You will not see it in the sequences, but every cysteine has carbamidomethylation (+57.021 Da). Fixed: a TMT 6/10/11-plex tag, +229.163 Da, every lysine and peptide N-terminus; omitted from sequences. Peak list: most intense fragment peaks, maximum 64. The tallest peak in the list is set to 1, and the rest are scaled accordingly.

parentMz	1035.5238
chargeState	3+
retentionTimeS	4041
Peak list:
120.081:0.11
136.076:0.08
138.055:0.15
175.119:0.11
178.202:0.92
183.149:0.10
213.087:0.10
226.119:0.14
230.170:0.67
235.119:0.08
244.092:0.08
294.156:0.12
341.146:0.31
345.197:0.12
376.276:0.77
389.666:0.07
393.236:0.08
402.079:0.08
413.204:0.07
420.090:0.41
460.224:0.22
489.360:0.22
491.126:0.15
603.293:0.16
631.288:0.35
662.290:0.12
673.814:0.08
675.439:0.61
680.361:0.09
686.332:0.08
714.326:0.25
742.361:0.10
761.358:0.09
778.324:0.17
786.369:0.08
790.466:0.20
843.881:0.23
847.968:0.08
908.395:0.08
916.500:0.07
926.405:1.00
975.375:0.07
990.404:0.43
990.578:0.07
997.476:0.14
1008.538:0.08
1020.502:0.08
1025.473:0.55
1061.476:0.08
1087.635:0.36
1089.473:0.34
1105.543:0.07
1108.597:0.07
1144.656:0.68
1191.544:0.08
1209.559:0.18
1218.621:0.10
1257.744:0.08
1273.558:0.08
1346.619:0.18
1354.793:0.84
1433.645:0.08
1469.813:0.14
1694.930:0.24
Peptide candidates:
  DDGNM(ox)PDVPSHPQDPLGPSLDWLK | fairly confident, 90%
Modifications: oxidation on M5; Formula: C131[13C]8H212N32[15N]2O44S; Calculated mass: 3103.5326 Da; Share of listed intensity explained: 72%; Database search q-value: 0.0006; Protein's organism: Mus musculus; Order not shown by the fragments: G3-N4, P6-D7, P9-S10, P12-Q13, S19-L20
Peak assignments:
- 376.28: y1
- 489.36: y2
- 675.44: y3
- 790.47: y4
- 990.58: y6
- 1087.64: y7
- 1144.66: y8
- 1257.74: y9
- 1354.79: y10
- 1469.81: y11
- 1694.93: y13
- 847.97: y13²⁺
- 916.50: y14²⁺
- 1008.54: y16²⁺
- 345.20: b1
- 460.22: b2
- 631.29: b4
- 778.32: b5
- 990.40: b7
- 1089.47: b8
- 1273.56: b10
- 714.33: b5-CH4SO
- 926.41: b7-CH4SO
- 1025.47: b8-CH4SO
- 1209.56: b10-CH4SO
- 1346.62: b11-CH4SO
- 603.29: a4
- 1061.48: a8
- 213.09: PD internal
- 226.12: PQ internal
- 235.12: HP internal
- 244.09: QD internal
- 341.15: PQD internal
- 413.20: PSLD internal
- 662.29: PSHPQD internal
- 230.17: tag ion

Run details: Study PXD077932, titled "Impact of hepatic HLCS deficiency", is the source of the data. The sample originates from Mus musculus. Conditions of this sample: run type: fraction series; material: liver; genotype: Hlcs floxed; time: 24 h fasted; tmt mix: eGFP-injected control and iCre-injected Hlcs liver knockout; fraction: 13. Protein digestion was performed with trypsin. Spectra were acquired by HCD fragmentation; the instrument was Orbitrap Fusion Lumos.